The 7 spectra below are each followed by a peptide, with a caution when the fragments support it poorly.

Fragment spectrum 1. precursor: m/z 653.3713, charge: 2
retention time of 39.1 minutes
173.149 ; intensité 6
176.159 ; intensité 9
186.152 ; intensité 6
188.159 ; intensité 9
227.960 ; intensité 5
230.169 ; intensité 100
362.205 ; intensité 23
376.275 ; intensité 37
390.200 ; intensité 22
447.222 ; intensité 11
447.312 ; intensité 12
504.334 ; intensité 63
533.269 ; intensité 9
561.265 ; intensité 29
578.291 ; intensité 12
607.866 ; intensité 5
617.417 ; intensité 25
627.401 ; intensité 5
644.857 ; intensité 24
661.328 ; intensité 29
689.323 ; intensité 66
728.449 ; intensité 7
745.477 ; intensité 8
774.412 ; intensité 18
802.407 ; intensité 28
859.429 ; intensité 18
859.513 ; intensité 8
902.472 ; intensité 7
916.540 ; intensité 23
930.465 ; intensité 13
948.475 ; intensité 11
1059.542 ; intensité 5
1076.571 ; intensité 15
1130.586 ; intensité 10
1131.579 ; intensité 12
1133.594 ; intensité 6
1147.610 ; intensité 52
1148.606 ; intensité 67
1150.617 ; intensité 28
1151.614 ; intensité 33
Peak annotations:
376.275  y1
447.312  y2
504.334  y3
617.417  y4
745.477  y5
859.513  y6
916.540  y7
390.200  b1
447.222  b2
561.265  b3
689.323  b4
802.407  b5
859.429  b6
930.465  b7
728.449  y5-NH3
362.205  a1
533.269  a3
661.328  a4
774.412  a5
902.472  a7
644.857  precursor-NH3++
230.169  whole tag
Proposed sequence: [+229.1629]-C[+57.0215]GNQIGAK[+229.1629]
How sure: 0.99

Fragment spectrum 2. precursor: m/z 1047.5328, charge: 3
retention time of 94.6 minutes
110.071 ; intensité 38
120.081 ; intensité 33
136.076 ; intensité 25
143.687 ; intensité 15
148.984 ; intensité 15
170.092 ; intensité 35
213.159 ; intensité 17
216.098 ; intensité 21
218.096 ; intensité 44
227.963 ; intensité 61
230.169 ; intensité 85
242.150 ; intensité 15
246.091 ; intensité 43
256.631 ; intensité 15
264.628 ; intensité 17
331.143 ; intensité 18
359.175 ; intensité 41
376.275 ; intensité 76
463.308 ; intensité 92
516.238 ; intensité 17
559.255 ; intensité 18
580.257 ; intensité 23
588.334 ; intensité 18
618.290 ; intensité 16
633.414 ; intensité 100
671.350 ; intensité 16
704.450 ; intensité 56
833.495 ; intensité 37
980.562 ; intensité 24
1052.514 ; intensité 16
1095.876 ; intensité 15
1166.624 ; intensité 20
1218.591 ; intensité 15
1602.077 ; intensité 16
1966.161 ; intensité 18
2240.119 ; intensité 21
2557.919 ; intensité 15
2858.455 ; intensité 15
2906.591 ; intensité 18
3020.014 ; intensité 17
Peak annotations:
376.275  y1
463.308  y2
633.414  y4
704.450  y5
833.495  y6
980.562  y7
1166.624  y9
246.091  b2
359.175  b3
618.290  b6
218.096  a2
213.159  VL internal
216.098  SQ internal
242.150  VAA internal
331.143  C[+57.0215]AV internal
120.081  imm(F)
230.169  whole tag
Proposed sequence: NMITGTSQADC[+57.0215]AVLIVAAGTGEFEAGISK[+229.1629]
How sure: 0.90

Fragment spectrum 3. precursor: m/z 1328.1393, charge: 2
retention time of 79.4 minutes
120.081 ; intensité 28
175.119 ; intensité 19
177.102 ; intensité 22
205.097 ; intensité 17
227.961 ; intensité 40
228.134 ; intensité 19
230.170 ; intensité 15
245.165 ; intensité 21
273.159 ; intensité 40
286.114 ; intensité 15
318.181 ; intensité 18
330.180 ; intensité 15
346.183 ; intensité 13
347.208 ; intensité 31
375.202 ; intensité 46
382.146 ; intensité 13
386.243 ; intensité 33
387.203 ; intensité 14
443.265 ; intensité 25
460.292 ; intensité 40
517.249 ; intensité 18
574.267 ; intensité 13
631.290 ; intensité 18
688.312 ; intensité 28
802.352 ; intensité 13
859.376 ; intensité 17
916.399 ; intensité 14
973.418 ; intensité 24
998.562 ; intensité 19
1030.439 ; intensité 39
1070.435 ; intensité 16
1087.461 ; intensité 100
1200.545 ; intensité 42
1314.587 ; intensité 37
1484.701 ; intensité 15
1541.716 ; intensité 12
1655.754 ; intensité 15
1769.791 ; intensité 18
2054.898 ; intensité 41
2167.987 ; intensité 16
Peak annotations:
175.119  y1
346.183  y4
517.249  y7
574.267  y8
688.312  y9
802.352  y10
859.376  y11
916.399  y12
1030.439  y13
1087.461  y14
998.562  b9
1070.435  y14-NH3
286.114  GNN internal
230.170  whole tag
Proposed sequence: [+229.1629]-IVRDGGGGGGGGGGVQGGNGGNNGGGGGGGR picked at isotope +1
How sure: 0.90

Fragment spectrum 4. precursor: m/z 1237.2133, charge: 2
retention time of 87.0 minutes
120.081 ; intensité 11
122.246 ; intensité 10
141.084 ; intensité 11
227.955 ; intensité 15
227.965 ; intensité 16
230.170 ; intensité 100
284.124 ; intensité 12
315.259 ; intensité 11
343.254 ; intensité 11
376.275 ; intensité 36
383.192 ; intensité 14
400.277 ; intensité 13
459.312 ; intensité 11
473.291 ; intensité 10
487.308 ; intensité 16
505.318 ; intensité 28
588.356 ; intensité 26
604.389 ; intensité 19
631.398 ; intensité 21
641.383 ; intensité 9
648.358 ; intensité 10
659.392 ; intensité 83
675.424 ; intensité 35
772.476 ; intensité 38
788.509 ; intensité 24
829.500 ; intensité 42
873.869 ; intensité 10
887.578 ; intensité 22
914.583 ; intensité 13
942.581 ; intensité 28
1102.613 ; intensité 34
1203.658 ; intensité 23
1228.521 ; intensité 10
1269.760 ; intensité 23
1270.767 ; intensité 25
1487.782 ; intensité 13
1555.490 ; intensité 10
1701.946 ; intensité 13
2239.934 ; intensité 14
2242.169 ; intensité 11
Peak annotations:
376.275  y1
505.318  y2
604.389  y3
675.424  y4
788.509  y5
887.578  y6
1269.760  y10
343.254  b1
400.277  b2
487.308  b3
588.356  b4
659.392  b5
772.476  b6
829.500  b7
942.581  b8
1102.613  b9
1203.658  b10
641.383  b5-H2O
315.259  a1
459.312  a3
631.398  a5
914.583  a8
284.124  PEG internal
383.192  PEGV internal
230.170  whole tag
1270.767  y10 iso1
Proposed sequence: [+229.1629]-LGSTAIGIC[+57.0215]TPEGVVLAVEK[+229.1629] picked at isotope +1
How sure: 0.99

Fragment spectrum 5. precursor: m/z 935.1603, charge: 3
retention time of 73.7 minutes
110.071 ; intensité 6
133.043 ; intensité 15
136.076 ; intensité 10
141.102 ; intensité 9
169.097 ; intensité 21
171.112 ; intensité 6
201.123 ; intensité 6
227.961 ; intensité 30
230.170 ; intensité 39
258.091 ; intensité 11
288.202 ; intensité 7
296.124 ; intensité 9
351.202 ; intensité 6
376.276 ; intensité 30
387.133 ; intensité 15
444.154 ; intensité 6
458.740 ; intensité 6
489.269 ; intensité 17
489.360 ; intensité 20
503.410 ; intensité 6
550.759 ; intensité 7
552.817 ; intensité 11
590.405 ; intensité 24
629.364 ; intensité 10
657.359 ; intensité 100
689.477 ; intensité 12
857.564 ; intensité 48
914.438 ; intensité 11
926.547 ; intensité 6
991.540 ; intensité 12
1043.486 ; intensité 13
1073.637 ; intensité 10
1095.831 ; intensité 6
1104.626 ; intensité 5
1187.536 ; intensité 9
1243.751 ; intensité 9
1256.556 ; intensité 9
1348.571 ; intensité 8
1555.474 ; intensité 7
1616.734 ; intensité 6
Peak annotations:
376.276  y1
489.360  y2
590.405  y3
689.477  y4
857.564  y6
1073.637  y8
1243.751  y10
489.269  b2
657.359  b4
914.438  b6
1043.486  b7
1187.536  b9
1616.734  b13
629.364  a4
141.102  PA-CO internal
169.097  PA internal
171.112  LG internal
201.123  IS internal
258.091  C[+57.0215]P internal
387.133  PC[+57.0215]E internal
444.154  PC[+57.0215]EG internal
133.043  imm(C(cam))
230.170  whole tag
Proposed sequence: [+229.1629]-VC[+57.0215]PAPC[+57.0215]EGSC[+57.0215]VLGISEPAVTIK[+229.1629] picked at isotope +1
How sure: 0.99

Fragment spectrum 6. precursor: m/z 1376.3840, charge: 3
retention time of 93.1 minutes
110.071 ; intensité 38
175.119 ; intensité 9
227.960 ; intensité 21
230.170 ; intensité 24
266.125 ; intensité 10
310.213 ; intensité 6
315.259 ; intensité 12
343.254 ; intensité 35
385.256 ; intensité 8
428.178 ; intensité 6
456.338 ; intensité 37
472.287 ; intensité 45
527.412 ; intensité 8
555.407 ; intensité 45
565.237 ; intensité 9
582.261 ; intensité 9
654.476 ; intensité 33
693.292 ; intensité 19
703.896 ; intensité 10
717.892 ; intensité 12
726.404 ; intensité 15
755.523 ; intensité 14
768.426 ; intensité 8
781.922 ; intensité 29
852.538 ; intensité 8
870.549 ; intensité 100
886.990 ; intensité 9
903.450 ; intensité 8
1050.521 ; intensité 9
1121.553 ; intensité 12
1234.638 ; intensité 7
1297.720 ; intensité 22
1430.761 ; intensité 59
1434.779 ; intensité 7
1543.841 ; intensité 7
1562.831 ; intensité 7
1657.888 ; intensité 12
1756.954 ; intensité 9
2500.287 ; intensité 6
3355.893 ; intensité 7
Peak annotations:
175.119  y1
385.256  y3
472.287  y4
903.450  y8
1050.521  y9
1121.553  y10
1234.638  y11
1430.761  y13
1543.841  y14
1657.888  y15
1756.954  y16
343.254  b1
456.338  b2
555.407  b3
654.476  b4
755.523  b5
870.549  b6
1297.720  b10
1434.779  b11
717.892  b11++
1562.831  b12
781.922  b12++
886.990  b14++
852.538  b6-H2O
315.259  a1
527.412  a3
266.125  HQ internal
310.213  IPV internal
428.178  TDPN internal
565.237  PNTDH internal
693.292  PNTDHQ internal
110.071  imm(H)
230.170  whole tag
Proposed sequence: [+229.1629]-LLVVTDPNTDHQPIM[+15.9949]EASYVNIPVIAFTNTDSPLR picked at isotope +1
How sure: 0.98

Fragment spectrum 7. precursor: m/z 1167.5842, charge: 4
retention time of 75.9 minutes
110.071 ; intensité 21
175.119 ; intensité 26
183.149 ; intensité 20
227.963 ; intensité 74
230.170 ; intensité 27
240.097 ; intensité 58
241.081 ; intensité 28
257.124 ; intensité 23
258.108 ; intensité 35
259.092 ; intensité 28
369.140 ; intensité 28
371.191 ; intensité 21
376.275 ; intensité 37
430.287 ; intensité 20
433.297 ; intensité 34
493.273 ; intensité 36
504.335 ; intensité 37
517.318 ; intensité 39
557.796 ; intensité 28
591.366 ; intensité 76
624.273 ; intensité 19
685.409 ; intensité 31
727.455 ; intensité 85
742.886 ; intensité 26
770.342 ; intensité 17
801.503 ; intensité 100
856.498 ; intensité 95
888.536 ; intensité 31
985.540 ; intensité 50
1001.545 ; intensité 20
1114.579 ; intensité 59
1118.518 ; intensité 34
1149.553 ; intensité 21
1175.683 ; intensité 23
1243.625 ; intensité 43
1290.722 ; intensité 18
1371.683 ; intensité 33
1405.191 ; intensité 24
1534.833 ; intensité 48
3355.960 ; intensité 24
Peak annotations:
376.275  y1
433.297  y2
504.335  y3
591.366  y4
801.503  y6
888.536  y7
1175.683  y10
1534.833  y13
430.287  b2
517.318  b3
727.455  b5
856.498  b6
985.540  b7
1114.579  b8
1243.625  b9
1371.683  b10
240.097  EQ-H2O internal
241.081  EE-H2O internal
257.124  QQ internal
258.108  EQ internal
259.092  EE internal
371.191  EQL internal
110.071  imm(H)
230.170  whole tag
Proposed sequence: [+229.1629]-VTSPIEEEEQLEVEQEQQQQQQQHPFDSSLSPISAGK[+229.1629] picked at isotope +1
How sure: 0.75
Next best: anything else, 0.25

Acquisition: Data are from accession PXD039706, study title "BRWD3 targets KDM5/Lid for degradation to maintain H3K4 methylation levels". Organism of origin: Drosophila melanogaster. Sample conditions: material: embryos; time: 18-24 h after egg laying; extract: anti-HA immunoprecipitation; mixed conditions: BRWD3-HA IP and Oregon-R control IP, 3 replicates each. Proteins were proteolysed with trypsin. Tandem mass spectra were obtained on Orbitrap Fusion by means of HCD fragmentation.